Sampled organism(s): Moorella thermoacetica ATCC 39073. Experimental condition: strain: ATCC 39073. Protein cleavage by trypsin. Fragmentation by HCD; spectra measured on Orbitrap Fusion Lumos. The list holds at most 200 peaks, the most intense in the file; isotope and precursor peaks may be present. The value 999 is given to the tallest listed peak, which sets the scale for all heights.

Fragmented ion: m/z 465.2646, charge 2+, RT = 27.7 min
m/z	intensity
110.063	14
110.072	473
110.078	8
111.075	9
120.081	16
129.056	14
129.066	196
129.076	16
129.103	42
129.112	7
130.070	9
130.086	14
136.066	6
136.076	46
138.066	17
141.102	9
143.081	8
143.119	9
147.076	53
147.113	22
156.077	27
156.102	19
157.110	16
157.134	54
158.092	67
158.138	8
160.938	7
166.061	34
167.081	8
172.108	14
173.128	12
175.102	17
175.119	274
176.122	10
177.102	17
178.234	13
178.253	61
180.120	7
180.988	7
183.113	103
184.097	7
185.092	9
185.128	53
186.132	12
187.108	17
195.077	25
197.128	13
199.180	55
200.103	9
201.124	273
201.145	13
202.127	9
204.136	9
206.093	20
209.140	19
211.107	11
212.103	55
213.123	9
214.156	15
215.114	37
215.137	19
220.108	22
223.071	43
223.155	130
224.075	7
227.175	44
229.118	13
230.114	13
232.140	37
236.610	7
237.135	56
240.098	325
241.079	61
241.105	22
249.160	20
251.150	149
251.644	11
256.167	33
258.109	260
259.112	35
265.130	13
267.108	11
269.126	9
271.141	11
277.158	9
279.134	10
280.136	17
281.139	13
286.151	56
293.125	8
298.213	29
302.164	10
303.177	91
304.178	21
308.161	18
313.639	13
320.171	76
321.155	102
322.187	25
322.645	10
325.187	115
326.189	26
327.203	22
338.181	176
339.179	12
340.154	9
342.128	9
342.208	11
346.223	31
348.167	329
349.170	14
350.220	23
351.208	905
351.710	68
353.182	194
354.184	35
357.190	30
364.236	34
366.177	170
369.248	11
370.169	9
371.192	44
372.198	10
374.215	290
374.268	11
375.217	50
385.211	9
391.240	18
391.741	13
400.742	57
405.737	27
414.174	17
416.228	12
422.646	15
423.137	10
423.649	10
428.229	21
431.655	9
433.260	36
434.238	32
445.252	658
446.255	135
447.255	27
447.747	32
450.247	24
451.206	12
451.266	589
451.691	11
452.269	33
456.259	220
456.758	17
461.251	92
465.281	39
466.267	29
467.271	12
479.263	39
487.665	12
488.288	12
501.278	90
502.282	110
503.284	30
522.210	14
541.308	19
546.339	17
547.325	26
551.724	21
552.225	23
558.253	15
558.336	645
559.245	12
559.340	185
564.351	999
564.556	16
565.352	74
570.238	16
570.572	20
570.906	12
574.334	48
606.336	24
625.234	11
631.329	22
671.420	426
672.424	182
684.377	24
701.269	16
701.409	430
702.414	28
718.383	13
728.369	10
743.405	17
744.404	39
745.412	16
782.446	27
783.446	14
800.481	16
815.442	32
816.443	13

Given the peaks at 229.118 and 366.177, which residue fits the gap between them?
The spacing of 137.059 matches histidine (H), whose residue mass is 137.059.

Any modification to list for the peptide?
No, nothing to report.

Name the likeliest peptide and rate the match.
EVHLIYR - 99%

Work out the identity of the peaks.
m/z 110.072: Imm-H
m/z 111.075: Imm-H isotope
m/z 129.112: Imm-R
m/z 136.076: Imm-Y
m/z 157.110: y1-H2O
m/z 158.092: y1-NH3
m/z 175.119: y1
m/z 176.122: y1 isotope
m/z 199.180: LI-CO internal
m/z 201.124: a2
m/z 202.127: a2 isotope
m/z 209.140: VH-CO internal
m/z 211.107: b2-H2O
m/z 223.155: HL-CO internal
m/z 227.175: LI internal
m/z 229.118: b2
m/z 237.135: VH internal
m/z 251.150: HL internal
m/z 320.171: y2-H2O
m/z 321.155: y2-NH3
m/z 338.181: y2
m/z 348.167: b3-H2O
m/z 349.170: b3-H2O isotope
m/z 350.220: VHL internal
m/z 351.208: y5(2+)
m/z 351.710: y5(2+) isotope
m/z 364.236: HLI internal
m/z 366.177: b3
m/z 400.742: y6(2+)
m/z 434.238: y3-NH3
m/z 451.266: y3
m/z 452.269: y3 isotope
m/z 456.259: p-H2O(2+)
m/z 456.758: p-H2O(2+) isotope
m/z 461.251: b4-H2O
m/z 479.263: b4
m/z 546.339: y4-H2O
m/z 547.325: y4-NH3
m/z 564.351: y4
m/z 565.352: y4 isotope
m/z 574.334: b5-H2O
m/z 684.377: y5-NH3
m/z 701.409: y5
m/z 702.414: y5 isotope
m/z 800.481: y6
Probably mixed in: EQILAAAGR, charge 2, m/z 464.76; its peaks: y2 232.140, b2 258.109, y3 303.177, b3 371.192, y4 374.215, y5 445.252, y6 558.336, y7 671.420